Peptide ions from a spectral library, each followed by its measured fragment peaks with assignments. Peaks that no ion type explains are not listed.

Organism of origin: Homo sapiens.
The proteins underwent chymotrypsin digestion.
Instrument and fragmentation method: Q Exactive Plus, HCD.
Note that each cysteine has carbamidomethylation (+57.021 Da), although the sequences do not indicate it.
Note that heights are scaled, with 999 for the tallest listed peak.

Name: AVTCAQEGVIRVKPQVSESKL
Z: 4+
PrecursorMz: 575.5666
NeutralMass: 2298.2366
peak_mz: [132.1017,133.0426,143.1175,171.1123,200.1023,204.0795,216.1338,226.1179,232.0744,234.0903,260.1964,262.0848,272.1595,333.1208,347.2282,444.2444,563.3032,571.0640,571.3130,599.6782,623.3572,676.7006,710.3830,770.4598,834.9830,868.9834,887.4805,899.0121,934.5300]
h: [80,51,999,401,73,82,115,50,57,96,52,291,58,67,88,66,58,68,102,78,265,209,216,157,165,98,122,134,287]
ion: ["y_1","imm C(cam)","a_2","b_2","internal-AQ","internal-CA-CO","internal-SK","internal-PQ","internal-CA","internal-TC-CO","y_2","internal-TC","b_3","internal-TCA","y_3","y_8 2+","y_5","parent-H2O 4+","parent-NH3 4+","y_16 3+","y_17 3+","y_18 3+","y_19 3+","y_14 2+","y_15 2+","b_16 2+","y_8","y_16 2+","y_17 2+"]
Est. probability: 0.99

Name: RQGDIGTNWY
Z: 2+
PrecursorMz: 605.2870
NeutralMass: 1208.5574
peak_mz: [101.0713,136.0758,159.0917,182.0811,273.1371,301.1301,368.1598,412.7054,457.2150,506.2361,514.7492,570.2993,596.7704,627.3210,700.3766,710.3589,728.3696,814.4171,825.3892,842.4109,1000.4963,1028.4910]
h: [49,210,999,194,60,47,102,40,306,53,79,179,104,140,54,68,145,125,63,850,110,89]
ion: ["imm Q","imm Y","imm W","y_1","internal-NW-CO","internal-NW","y_2","b_8-H2O 2+","b_4","b_9-NH3 2+","b_9 2+","b_5","parent-NH3 2+","b_6","a_7","b_7-H2O","b_7","a_8","b_8-NH3","b_8","a_9","b_9"]
Est. probability: 0.99